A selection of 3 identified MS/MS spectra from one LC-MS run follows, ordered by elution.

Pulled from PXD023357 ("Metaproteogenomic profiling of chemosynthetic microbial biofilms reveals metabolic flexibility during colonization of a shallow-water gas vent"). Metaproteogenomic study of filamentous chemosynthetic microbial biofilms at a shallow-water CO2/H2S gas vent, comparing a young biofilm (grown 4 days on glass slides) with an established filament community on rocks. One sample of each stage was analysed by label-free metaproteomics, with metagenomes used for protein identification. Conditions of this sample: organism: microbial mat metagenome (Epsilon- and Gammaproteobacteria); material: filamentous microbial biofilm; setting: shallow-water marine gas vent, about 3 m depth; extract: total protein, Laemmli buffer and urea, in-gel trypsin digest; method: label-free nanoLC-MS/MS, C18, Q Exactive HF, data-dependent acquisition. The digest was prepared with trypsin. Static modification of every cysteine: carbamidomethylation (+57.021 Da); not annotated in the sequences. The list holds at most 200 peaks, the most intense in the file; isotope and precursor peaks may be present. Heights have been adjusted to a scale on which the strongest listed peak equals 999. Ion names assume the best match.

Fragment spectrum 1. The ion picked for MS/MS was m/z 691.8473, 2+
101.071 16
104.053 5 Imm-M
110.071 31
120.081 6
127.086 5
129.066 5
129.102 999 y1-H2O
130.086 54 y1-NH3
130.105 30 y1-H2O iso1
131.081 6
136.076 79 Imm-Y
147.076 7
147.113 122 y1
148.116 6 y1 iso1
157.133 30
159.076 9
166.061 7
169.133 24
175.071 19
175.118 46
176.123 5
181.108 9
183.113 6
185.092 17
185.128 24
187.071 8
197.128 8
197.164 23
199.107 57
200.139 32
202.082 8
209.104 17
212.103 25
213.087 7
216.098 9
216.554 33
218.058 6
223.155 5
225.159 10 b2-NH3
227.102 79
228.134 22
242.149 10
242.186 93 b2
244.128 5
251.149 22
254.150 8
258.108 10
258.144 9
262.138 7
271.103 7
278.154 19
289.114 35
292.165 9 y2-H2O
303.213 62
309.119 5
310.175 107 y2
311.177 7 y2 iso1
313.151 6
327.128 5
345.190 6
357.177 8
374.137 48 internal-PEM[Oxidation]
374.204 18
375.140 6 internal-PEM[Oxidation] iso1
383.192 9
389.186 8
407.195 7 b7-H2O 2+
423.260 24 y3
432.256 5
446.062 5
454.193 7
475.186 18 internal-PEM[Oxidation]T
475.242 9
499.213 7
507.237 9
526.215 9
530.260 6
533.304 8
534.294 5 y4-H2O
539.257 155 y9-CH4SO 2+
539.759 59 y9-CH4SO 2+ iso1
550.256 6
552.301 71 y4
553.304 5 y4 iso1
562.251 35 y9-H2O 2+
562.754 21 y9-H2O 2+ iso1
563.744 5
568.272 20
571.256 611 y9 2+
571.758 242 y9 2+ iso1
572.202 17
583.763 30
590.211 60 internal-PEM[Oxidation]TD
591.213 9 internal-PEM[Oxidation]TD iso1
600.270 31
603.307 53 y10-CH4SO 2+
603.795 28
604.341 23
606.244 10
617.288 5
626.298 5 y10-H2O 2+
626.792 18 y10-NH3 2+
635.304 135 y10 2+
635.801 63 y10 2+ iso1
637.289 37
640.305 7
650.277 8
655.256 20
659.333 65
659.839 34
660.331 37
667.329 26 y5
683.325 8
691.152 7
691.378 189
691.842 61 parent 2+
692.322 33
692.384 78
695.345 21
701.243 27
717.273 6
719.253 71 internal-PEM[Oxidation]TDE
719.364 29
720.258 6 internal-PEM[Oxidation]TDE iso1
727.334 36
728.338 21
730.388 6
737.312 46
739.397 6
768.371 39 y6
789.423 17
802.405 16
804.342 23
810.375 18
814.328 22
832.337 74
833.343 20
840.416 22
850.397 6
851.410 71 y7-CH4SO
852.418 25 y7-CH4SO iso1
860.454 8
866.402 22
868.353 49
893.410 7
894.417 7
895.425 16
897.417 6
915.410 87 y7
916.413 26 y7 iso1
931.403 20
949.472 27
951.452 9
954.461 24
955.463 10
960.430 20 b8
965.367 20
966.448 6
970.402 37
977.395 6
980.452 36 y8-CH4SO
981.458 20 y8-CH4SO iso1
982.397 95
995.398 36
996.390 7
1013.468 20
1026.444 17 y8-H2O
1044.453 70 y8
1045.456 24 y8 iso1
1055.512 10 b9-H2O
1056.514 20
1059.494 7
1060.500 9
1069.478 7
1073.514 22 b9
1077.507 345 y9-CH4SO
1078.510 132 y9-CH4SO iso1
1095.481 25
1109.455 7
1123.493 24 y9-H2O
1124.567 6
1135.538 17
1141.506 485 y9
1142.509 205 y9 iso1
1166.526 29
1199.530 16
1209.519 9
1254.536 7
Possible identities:
  IKPEM[Oxidation]TDEIYK | 99%

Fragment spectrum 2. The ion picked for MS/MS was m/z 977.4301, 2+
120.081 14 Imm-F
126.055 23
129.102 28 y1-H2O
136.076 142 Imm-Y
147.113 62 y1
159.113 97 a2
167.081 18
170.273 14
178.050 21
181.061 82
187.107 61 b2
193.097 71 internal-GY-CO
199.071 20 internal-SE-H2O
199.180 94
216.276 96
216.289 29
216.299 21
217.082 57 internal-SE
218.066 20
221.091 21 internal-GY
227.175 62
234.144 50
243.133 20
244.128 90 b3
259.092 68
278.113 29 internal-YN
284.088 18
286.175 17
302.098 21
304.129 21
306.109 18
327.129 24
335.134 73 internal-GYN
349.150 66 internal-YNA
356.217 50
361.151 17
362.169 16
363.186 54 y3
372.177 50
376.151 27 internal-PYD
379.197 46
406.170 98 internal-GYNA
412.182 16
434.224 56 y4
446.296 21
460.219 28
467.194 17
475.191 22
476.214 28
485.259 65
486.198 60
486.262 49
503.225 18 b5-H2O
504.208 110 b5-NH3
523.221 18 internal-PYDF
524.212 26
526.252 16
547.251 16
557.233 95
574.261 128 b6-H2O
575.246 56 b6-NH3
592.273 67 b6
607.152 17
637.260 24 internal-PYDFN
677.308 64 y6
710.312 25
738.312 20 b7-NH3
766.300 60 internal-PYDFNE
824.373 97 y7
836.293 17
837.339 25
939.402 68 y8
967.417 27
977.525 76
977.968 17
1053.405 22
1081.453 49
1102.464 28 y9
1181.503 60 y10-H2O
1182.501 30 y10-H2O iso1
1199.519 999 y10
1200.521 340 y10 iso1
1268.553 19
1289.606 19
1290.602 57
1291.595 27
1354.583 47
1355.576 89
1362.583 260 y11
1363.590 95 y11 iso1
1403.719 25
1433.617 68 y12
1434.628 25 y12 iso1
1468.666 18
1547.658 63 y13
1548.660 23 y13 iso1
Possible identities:
  SVGYNAYPYDFNEASEK | 99%

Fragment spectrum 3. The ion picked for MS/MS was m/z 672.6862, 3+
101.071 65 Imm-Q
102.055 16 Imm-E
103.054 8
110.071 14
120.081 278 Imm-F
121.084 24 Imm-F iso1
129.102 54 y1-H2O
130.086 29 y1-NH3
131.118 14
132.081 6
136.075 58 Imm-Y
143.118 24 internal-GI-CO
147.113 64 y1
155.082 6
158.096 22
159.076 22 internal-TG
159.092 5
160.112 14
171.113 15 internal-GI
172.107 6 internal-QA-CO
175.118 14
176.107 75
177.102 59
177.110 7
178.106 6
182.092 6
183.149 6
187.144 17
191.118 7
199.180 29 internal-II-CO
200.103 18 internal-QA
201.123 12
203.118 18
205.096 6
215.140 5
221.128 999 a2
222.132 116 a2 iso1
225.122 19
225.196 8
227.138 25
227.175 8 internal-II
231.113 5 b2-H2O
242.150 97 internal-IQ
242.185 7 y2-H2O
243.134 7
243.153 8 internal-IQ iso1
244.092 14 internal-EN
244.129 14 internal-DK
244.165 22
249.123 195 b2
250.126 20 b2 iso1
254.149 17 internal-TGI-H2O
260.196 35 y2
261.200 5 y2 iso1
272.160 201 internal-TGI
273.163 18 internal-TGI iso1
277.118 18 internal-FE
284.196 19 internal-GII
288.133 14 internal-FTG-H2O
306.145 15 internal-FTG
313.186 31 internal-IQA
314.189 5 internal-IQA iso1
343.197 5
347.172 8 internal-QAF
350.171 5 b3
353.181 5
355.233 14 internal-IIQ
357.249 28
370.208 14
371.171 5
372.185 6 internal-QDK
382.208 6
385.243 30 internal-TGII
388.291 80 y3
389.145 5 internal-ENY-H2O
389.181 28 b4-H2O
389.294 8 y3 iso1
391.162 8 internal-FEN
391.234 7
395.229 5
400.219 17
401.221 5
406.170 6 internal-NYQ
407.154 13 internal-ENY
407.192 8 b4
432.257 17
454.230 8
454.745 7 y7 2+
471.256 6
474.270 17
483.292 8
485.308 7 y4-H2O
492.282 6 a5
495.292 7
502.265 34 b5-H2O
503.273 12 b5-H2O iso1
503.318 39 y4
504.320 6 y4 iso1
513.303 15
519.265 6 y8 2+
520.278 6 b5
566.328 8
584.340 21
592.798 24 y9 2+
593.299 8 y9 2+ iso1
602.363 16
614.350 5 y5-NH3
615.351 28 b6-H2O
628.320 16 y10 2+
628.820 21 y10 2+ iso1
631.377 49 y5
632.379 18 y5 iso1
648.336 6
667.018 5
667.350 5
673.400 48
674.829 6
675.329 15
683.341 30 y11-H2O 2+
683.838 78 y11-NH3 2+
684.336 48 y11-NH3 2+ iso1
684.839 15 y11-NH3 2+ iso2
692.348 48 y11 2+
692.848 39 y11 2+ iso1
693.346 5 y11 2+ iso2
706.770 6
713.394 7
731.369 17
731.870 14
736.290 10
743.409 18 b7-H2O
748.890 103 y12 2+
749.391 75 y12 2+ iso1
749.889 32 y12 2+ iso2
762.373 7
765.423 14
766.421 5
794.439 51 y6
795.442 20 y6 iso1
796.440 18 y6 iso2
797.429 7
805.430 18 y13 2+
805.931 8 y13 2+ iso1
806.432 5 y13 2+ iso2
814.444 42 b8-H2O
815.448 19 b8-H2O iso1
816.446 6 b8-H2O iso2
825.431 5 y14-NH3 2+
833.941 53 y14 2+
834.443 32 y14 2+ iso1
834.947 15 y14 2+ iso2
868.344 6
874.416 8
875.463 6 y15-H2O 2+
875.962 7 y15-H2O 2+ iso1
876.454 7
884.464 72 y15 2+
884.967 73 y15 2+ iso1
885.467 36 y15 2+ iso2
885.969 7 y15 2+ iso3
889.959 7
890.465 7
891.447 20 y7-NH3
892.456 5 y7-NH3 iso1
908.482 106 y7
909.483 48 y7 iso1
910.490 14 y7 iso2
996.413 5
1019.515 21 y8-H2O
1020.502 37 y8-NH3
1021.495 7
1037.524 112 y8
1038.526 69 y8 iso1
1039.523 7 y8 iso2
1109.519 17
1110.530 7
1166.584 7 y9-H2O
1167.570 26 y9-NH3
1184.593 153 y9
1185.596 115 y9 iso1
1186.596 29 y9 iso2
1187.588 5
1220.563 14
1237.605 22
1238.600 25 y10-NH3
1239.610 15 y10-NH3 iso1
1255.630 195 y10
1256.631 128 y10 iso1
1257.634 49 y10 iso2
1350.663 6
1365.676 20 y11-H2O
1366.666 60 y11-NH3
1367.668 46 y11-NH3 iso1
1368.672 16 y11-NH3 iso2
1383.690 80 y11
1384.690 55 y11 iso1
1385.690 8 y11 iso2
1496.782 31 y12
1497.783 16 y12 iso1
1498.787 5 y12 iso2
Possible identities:
  TFTGIIQAFENYQDKLK | 99%